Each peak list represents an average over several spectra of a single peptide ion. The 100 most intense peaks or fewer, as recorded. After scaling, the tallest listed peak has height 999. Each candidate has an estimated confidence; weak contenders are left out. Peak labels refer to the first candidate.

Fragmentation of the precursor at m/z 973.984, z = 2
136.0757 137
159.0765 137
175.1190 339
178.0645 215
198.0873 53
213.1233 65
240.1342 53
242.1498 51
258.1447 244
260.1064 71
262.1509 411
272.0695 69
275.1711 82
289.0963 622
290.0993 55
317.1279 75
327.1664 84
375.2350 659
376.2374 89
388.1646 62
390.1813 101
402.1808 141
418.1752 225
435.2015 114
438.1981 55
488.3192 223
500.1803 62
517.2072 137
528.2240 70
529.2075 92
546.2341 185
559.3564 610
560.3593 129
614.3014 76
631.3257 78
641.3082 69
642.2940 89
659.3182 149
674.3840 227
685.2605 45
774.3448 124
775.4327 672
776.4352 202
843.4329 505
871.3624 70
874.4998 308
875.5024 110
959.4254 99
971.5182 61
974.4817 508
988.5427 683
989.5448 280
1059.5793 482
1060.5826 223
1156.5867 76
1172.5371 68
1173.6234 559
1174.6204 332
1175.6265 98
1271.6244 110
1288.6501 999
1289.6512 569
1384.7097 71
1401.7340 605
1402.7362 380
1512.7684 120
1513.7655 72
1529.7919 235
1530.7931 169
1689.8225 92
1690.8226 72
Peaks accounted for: 175.1190 = y1 +R; 262.1509 = y2 +S; 375.2350 = y3 +L; 488.3192 = y4 +I; 559.3564 = y5 +A; 674.3840 = y6 +D; 775.4327 = y7 +T; 874.4998 = y8 +V; 988.5427 = y9 +N; 1059.5793 = y10 +A; 1173.6234 = y11 +N; 1288.6501 = y12 +D; 1401.7340 = y13 +L; 1529.7919 = y14 +Q; 1689.8225 = y15 +C(+57.02); 159.0765 = b2 +TG; 258.1447 = b3 +V; 418.1752 = b4 +C(+57.02); 546.2341 = b5 +Q; 659.3182 = b6 +L; 774.3448 = b7 +D; 959.4254 = b9 +NA; 1172.5371 = b11 +NV; 971.5182 = y9-NH3; 1156.5867 = y11-NH3; 1271.6244 = y12-NH3; 1384.7097 = y13-NH3; 1512.7684 = y14-NH3; 240.1342 = b3-H2O; 528.2240 = b5-H2O; 529.2075 = b5-NH3; 641.3082 = b6-H2O; 642.2940 = b6-NH3; 871.3624 = b8-NH3; 390.1813 = a4; 631.3257 = a6; 242.1498 = QL internal; 260.1064 = VC(+57.02) internal; 289.0963 = C(+57.02)Q internal; 317.1279 = GVC(+57.02) internal; 388.1646 = VC(+57.02)Q internal; 402.1808 = C(+57.02)QL internal; 517.2072 = C(+57.02)QLD internal; 290.0993 = C(+57.02)Q internal isotope; 376.2374 = y3 isotope; 560.3593 = y5 isotope; 776.4352 = y7 isotope; 875.5024 = y8 isotope; 989.5448 = y9 isotope; 1060.5826 = y10 isotope; 1174.6204 = y11 isotope; 1175.6265 = y11 2nd isotope; 1289.6512 = y12 isotope; 1402.7362 = y13 isotope; 1513.7655 = y14-NH3 isotope; 1530.7931 = y14 isotope; 1690.8226 = y15 isotope
Proposed peptide: TGVC(+57.02)QLDNANVTDAILSR, 99%
Calculated mass: 1945.9527 Da
Protein's organism: Escherichia coli
Order not fixed by the main ion series: T1-G2

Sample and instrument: Organism of origin: Escherichia coli. Fragmentation mode: HCD.